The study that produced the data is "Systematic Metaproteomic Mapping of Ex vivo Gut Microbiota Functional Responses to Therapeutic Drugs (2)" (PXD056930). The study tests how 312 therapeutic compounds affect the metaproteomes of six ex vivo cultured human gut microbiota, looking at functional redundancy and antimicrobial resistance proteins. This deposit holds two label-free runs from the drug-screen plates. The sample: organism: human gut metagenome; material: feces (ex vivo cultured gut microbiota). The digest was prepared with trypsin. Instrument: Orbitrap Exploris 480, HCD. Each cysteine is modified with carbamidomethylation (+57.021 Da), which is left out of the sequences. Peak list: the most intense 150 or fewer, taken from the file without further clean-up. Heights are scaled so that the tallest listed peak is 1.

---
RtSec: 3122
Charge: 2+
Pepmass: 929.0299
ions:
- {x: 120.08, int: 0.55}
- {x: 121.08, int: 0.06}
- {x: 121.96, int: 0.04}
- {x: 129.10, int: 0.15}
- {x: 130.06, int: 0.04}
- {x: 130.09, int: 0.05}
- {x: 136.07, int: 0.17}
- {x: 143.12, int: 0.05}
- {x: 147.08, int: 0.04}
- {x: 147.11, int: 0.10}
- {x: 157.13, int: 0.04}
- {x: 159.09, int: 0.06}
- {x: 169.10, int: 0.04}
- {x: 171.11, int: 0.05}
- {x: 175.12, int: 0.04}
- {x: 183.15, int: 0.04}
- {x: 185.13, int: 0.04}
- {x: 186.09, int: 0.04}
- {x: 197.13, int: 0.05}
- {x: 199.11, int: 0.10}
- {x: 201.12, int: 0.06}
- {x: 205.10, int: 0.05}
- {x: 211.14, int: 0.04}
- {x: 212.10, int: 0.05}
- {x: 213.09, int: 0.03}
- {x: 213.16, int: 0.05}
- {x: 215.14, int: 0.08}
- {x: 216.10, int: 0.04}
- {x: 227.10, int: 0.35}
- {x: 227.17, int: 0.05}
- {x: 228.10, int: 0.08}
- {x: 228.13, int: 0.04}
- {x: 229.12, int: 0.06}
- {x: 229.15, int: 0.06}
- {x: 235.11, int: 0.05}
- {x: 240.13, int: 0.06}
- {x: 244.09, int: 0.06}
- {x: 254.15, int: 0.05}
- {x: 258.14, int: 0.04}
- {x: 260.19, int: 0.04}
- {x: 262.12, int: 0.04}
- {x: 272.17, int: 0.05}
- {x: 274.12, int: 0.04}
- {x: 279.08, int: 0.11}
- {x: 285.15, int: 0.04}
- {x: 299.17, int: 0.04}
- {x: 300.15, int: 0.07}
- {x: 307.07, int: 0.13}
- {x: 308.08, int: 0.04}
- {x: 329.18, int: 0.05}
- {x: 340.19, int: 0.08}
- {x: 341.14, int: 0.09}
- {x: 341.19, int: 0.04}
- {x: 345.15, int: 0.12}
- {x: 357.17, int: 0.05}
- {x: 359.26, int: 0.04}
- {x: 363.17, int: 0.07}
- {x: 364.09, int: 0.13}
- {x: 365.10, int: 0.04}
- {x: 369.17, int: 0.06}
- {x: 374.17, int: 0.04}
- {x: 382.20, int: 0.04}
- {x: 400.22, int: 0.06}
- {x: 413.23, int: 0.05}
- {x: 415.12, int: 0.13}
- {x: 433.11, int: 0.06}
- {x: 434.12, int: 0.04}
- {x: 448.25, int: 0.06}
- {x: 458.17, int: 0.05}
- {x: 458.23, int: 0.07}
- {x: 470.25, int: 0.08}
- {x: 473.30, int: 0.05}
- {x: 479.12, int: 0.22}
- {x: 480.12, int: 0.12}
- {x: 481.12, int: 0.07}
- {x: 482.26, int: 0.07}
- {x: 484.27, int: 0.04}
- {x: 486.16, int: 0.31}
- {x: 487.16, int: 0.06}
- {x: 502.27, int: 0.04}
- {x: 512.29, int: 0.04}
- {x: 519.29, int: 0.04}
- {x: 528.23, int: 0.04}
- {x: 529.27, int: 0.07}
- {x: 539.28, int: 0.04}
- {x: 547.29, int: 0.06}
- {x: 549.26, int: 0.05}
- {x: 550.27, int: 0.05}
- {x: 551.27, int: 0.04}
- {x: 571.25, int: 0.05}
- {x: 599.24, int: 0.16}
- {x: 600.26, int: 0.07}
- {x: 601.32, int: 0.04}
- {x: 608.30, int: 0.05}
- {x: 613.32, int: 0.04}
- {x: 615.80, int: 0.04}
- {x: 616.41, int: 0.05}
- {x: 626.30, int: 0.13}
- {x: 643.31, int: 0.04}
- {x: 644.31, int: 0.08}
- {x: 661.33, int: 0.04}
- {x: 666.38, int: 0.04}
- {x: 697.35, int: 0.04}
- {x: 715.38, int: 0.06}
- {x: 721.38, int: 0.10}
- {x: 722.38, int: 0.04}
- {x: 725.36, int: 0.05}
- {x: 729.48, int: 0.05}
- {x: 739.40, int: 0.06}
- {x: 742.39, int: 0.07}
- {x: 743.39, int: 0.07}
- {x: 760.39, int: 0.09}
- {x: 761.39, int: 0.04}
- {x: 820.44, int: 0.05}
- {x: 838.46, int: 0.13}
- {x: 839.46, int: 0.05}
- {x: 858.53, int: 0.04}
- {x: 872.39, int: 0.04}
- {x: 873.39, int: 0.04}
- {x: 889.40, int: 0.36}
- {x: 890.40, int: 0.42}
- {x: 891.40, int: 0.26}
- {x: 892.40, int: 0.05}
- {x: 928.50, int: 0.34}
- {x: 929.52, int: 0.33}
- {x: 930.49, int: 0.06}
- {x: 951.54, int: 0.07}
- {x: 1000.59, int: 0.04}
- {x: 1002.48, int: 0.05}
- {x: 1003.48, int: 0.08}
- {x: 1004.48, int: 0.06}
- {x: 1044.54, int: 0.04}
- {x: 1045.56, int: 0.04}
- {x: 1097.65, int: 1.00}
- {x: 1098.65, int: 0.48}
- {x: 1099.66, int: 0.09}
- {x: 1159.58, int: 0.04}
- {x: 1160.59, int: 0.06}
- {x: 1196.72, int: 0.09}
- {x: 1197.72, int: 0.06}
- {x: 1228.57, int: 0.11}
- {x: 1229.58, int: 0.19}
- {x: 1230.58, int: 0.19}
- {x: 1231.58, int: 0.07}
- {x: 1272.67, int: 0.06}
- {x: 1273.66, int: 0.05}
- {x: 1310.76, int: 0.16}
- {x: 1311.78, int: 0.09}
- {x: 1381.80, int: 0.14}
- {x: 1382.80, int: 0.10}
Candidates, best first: {"FGGTLANVPAAELGSIVIK": 0.99}
Chemical formula: C85H141N21O25 | Share of listed intensity explained: 33% | Bonds covered: 12 of 18 | Precursor neutral mass: 1856.045 Da
Peak labels: y1+ +K (147.11); y2+ +I (260.19); y3+ +V (359.26); y7+ (729.48); y8+ +E (858.53); y10+ +AA (1000.59); y11+ +P (1097.65); y12+ +V (1196.72); y13+ +N (1310.76); y14+ +A (1381.80); b2+ +FG (205.10); b3+ +G (262.12); b6+ +TLA (547.29); b7+ +N (661.33); b8+ +V (760.39); y1-H2O+ (129.10); y1-NH3+ (130.09); b4-H2O+ (345.15); b5-H2O+ (458.23); b6-H2O+ (529.27); b7-H2O+ (643.31); b7-NH3+ (644.31); b8-H2O+ (742.39); a6+ (519.29); int. GGT (216.10); int. PAA (240.13); int. LGS (258.14); int. ANV (285.15); int. LAN (299.17); int. ELG (300.15); int. GGTL (329.18); int. ANVP (382.20); int. TLAN (400.22); int. PAAELG (539.28); Imm-F (120.08); Imm-F M+1 (121.08); b8+ M+1 (761.39); y11+ M+1 (1098.65); y12+ M+1 (1197.72); y14+ M+1 (1382.80)